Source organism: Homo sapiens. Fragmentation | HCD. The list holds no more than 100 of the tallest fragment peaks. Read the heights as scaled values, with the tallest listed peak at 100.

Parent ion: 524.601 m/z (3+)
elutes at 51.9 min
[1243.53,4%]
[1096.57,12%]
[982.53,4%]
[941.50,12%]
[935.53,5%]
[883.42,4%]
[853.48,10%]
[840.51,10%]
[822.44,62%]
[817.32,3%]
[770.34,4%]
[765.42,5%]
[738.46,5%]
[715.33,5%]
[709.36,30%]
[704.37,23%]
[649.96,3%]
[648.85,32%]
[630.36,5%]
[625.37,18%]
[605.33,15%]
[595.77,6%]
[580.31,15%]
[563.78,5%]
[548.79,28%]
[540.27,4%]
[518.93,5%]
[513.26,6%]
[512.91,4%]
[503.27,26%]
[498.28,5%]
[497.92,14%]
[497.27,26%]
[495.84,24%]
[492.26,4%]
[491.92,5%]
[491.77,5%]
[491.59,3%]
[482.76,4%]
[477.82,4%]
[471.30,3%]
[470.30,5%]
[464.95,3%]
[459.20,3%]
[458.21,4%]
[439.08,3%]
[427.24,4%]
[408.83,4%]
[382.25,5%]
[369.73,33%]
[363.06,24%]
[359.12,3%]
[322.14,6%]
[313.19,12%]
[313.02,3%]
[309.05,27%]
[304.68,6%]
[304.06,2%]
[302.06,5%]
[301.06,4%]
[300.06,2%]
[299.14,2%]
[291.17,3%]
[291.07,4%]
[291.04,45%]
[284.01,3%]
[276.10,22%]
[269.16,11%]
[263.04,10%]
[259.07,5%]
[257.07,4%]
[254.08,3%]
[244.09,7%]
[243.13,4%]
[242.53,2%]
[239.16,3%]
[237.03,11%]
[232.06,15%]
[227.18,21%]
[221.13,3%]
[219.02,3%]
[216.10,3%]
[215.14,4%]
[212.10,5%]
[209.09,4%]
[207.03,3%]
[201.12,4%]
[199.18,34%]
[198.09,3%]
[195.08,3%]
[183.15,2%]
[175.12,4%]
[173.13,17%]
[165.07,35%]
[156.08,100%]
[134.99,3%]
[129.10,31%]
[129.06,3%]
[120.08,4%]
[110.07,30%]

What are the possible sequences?
M[Oxidation]QSINEDLKDILH, probability 0.99

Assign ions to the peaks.
imm. H = 110.07; y1 = 156.08; b2-CH4SO = 212.10; b2-NH3 = 259.07; y2 = 269.16; b2 = 276.10; b3-CH4SO = 299.14; y5-NH3^2 = 304.68; y5^2 = 313.19; int(NED) = 359.12; y6^2 = 369.73; y3 = 382.25; y7^2 = 427.24; b4-H2O = 458.21; int(LKDI) = 470.30; y8-H2O^2 = 482.76; y8^2 = 491.77; y4 = 497.27; p-CH4SO^3 = 503.27; p-NH3^3 = 518.93; y9-NH3^2 = 540.27; y9^2 = 548.79; b10^2 = 595.77; y10^2 = 605.33; y5 = 625.37; y11^2 = 648.85; y12-NH3^2 = 704.37; b7-CH4SO = 770.34; y7 = 853.48; b8-CH4SO = 883.42; y8 = 982.53; y9 = 1096.57

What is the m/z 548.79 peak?
The ion observed at m/z 548.79 is y9^2. It represents the last 9 residues (NEDLKDILH), charge 2+.

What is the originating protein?
Activating signal cointegrator 1 complex subunit 3 (ASCC3, Q8N3C0), residues 63 to 75.